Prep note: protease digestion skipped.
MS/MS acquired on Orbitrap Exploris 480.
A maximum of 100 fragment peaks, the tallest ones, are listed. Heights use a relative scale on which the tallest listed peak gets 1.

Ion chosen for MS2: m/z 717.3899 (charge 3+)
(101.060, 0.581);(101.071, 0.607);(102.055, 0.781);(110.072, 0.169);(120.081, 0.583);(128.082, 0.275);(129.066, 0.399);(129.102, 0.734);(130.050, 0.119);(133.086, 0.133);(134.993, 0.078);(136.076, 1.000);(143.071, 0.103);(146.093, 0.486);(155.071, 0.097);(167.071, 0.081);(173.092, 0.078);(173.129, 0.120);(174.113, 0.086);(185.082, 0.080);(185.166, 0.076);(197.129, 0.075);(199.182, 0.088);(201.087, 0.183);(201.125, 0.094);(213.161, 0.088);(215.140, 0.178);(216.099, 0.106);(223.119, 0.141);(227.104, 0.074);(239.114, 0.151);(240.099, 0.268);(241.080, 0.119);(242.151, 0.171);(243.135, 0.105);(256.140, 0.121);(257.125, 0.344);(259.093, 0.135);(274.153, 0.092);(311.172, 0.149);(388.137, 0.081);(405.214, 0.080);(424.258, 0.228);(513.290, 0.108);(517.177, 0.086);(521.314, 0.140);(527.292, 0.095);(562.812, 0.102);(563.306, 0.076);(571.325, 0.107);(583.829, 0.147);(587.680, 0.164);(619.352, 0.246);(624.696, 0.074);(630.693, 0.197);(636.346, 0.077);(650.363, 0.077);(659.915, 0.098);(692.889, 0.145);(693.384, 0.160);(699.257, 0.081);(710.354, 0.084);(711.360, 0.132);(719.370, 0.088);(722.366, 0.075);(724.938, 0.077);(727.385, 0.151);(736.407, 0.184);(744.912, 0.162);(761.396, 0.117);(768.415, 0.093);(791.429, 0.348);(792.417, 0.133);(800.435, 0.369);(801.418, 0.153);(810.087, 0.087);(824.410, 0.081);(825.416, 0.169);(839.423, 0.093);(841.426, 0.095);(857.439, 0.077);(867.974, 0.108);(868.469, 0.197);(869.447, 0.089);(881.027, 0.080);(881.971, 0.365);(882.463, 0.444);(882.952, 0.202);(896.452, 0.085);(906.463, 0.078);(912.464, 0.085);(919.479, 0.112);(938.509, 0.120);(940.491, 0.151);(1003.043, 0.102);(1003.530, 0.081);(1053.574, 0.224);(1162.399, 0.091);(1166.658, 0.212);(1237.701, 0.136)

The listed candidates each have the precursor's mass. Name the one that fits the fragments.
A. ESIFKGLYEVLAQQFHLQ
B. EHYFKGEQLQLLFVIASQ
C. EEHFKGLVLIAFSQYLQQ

C
Ion types: b and y; matched: 1 for A, 0 for B and 14 for C.

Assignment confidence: very likely
Peaks accounted for: b2 259.093, b7 841.426, b8 940.491, b9 1053.574, b9(2+) 527.292, b10 1166.658, b10(2+) 583.829, b11 1237.701, b11(2+) 619.352, b12(2+) 692.889, b13(2+) 736.407, b14(2+) 800.435, b15(2+) 881.971, b16(2+) 938.509, y1-18 129.066, y1-17 130.050, y2-18 257.125, b2-18 241.080, b14-18(2+) 791.429, a1 102.055, int. QYL 405.214, imm. Q 101.071, imm. H 110.072, imm. F 120.081, imm. Y 136.076